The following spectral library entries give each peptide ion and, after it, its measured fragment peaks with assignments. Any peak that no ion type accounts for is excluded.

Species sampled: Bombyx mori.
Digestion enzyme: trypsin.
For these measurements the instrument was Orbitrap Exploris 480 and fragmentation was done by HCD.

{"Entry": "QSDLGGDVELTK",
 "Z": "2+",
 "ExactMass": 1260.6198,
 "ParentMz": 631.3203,
 "mass": [147.114, 188.104, 198.089, 199.073, 216.100, 248.162, 313.116, 314.099, 331.127, 361.247, 490.291, 540.246, 567.297, 589.359, 622.323, 655.272, 754.345, 761.410, 818.433, 883.386, 931.513, 1133.576],
 "ab": [59, 13, 12, 14, 20, 35, 21, 16, 14, 22, 15, 10, 12, 16, 26, 14, 10, 23, 100, 19, 13, 11],
 "ann": ["y1", "a2", "b2-H2O", "b2-NH3", "b2", "y2", "b3-H2O", "b3-NH3", "b3", "y3", "y4", "b6-H2O", "y11(2+)", "y5", "parent-H2O(2+)", "b7-H2O", "b8-H2O", "y7", "y8", "b9-H2O", "y9", "y11"]}
Estimated confidence: 99%

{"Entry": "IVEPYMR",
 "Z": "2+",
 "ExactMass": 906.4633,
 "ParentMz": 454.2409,
 "mass": [102.056, 104.054, 136.077, 158.094, 175.120, 185.166, 201.125, 213.161, 229.119, 233.129, 261.126, 283.644, 289.134, 306.161, 452.200, 469.226, 549.259, 566.279, 677.312, 695.323, 794.396],
 "ab": [11, 8, 35, 7, 44, 97, 7, 38, 6, 5, 9, 6, 9, 11, 4, 11, 13, 100, 16, 53, 30],
 "ann": ["imm E", "imm M", "imm Y", "y1-NH3", "y1", "a2", "VE-CO internal", "b2", "VE internal", "PY-CO internal", "PY internal", "y4(2+)", "y2-NH3", "y2", "y3-NH3", "y3", "y4-NH3", "y4", "y5-H2O", "y5", "y6"]}
Estimated confidence: 99%

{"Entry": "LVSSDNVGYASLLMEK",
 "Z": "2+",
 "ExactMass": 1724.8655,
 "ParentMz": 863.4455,
 "mass": [157.062, 175.073, 185.166, 187.109, 213.161, 258.145, 272.092, 276.158, 290.100, 300.194, 404.143, 407.199, 484.241, 520.284, 599.274, 616.294, 633.372, 720.402, 772.384, 791.441, 954.505, 1011.527, 1110.594, 1224.637, 1339.666, 1426.702, 1513.730],
 "ab": [5, 6, 100, 6, 44, 9, 5, 11, 5, 7, 12, 22, 5, 29, 8, 6, 9, 20, 10, 24, 13, 87, 14, 11, 8, 9, 27],
 "ann": ["SS-H2O internal", "SS internal", "a2", "VS internal", "b2", "y2-H2O", "SSD-H2O internal", "y2", "SSD internal", "b3", "SSDN internal", "y3", "b5-H2O", "y4", "b6-NH3", "b6", "y5", "y6", "b8", "y7", "y8", "y9", "y10", "y11", "y12", "y13", "y14"]}
Estimated confidence: 99%

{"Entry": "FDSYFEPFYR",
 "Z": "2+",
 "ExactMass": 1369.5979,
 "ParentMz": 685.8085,
 "mass": [175.120, 223.109, 235.109, 245.130, 251.104, 263.104, 277.121, 321.158, 332.126, 350.137, 565.281, 582.307, 693.340, 711.351, 858.420, 1021.485, 1108.517, 1223.547],
 "ab": [37, 31, 41, 10, 11, 56, 8, 9, 24, 22, 20, 100, 7, 34, 76, 21, 43, 17],
 "ann": ["y1", "SY-CO internal", "a2", "PF internal", "SY internal", "b2", "FE internal", "y2-NH3", "b3-H2O", "b3", "y4-NH3", "y4", "y5-H2O", "y5", "y6", "y7", "y8", "y9"]}
Estimated confidence: 99%